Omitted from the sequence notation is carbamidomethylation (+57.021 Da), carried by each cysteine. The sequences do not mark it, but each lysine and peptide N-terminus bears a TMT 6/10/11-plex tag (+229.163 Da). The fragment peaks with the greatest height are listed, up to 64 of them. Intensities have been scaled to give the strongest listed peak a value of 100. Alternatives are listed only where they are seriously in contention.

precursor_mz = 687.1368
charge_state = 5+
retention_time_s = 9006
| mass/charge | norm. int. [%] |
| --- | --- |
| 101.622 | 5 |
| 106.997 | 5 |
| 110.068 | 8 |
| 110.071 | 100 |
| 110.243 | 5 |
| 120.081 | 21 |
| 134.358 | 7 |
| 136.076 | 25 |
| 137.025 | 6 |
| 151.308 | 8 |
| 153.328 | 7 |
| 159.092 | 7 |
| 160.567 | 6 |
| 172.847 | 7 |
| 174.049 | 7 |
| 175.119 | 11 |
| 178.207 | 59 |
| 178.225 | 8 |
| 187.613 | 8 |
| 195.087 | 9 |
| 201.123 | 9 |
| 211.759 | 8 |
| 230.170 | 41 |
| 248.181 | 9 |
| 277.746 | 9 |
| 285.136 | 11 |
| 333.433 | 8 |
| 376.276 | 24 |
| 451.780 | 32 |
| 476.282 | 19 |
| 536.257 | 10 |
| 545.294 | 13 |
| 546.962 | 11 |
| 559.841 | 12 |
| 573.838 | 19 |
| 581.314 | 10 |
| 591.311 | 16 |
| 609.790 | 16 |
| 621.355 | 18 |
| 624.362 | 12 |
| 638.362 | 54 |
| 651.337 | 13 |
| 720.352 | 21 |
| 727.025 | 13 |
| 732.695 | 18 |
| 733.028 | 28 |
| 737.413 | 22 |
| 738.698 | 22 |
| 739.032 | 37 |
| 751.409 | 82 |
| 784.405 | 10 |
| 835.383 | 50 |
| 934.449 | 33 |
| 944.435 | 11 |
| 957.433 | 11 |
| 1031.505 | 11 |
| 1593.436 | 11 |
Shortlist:
* WEKPFEPEHTTEEDFHVDEDTTVR (near certain)
Calculated mass: 3430.6359 Da | Bond coverage: 14 of 23 | Protein: Serpin domain-containing protein (SERPINA4, A0ABI7Y024) | Organism: Felis catus | Neutral mass: 3430.648 Da | Order not shown by the fragments: W1-E2, P4-F5, P7-E8, T10-D14, T21-V23
Matched peaks: 110.071 is Imm-H, 120.081 is Imm-F, 159.092 is Imm-W, 175.119 is y1, 201.123 is int. TV, 230.170 is cleaved tag, 285.136 is int. FH, 451.780 is b3++, 476.282 is y4, 536.257 is y9++, 545.294 is b2, 546.962 is b9+++, 573.838 is b5++, 591.311 is y5, 609.790 is y10++, 638.362 is b6++, 720.352 is y6, 738.698 is b14+++, 739.032 is b14+++ M+1, 751.409 is b8++, 835.383 is y7, 934.449 is y8

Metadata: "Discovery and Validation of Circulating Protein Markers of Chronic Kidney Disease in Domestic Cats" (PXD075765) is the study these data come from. Taxonomy: Felis catus. Protein cleavage by trypsin. Instrument of acquisition: Orbitrap Fusion Lumos.